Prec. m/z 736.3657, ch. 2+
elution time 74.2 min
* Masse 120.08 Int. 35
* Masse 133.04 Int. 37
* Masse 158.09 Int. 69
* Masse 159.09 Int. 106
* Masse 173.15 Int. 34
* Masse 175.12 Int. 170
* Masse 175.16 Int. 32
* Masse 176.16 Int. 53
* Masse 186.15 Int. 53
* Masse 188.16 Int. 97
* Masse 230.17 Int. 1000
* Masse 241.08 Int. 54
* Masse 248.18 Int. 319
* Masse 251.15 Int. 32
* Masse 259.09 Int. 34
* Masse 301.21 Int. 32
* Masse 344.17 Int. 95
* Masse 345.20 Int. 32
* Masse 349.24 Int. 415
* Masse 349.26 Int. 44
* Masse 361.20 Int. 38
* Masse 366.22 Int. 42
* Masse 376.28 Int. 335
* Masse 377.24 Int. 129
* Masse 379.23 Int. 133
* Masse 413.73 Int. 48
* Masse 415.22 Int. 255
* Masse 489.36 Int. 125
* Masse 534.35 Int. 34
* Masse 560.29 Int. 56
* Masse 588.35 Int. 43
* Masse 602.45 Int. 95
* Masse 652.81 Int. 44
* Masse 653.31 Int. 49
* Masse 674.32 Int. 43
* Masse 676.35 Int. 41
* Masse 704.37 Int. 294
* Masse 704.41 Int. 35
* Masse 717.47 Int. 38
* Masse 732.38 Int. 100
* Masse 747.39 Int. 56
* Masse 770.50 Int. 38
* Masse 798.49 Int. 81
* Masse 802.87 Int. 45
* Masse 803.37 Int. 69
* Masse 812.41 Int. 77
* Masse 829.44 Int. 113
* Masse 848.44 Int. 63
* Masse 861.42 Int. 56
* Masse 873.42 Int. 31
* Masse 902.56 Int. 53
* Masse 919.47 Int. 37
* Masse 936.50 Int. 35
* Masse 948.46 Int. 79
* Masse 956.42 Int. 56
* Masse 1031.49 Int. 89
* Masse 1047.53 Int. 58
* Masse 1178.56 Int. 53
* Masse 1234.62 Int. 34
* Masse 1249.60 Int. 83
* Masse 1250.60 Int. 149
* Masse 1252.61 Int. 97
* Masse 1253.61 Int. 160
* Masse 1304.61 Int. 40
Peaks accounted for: y_1 +R 175.12; y_2 +W 361.20; y_4 +AQ 560.29; y_6 +AT 732.38; y_7 +E 861.42; y_8 +S 948.46; b_1 +[TMT6plex]-F 377.24; y_1-NH3 158.09; y_2-NH3 344.17; y_9-CH4SO 1031.49; b_4-CH4SO 676.35; b_5-CH4SO 747.39; b_6-CH4SO 848.44; b_7-CH4SO 919.47; b_8-CH4SO 1047.53; a_1 349.24; p-CH4SO++ 704.37; imm F 120.08; imm W 159.09; cleaved tag 230.17
Top candidate: [TMT6plex]-FM[Oxidation]SEATAQWR
P(correct): 99%
Other possibilities: none close
Monoisotopic mass: 1470.7128 Da | Bond coverage: 7 of 9 | Source protein: Nesprin-1 (Syne1, Q6ZWR6) | Taxon: Mus musculus | Precursor neutral mass: 1470.717 Da

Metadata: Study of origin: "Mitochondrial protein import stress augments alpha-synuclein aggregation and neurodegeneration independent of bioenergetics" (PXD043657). Derived from Mus musculus. Recorded for this sample: material: spinal cord, Triton X-100 insoluble fraction; extract: 0.5% Triton X-100 insoluble fraction. The sample was digested using trypsin. Instrument: Orbitrap Fusion Lumos.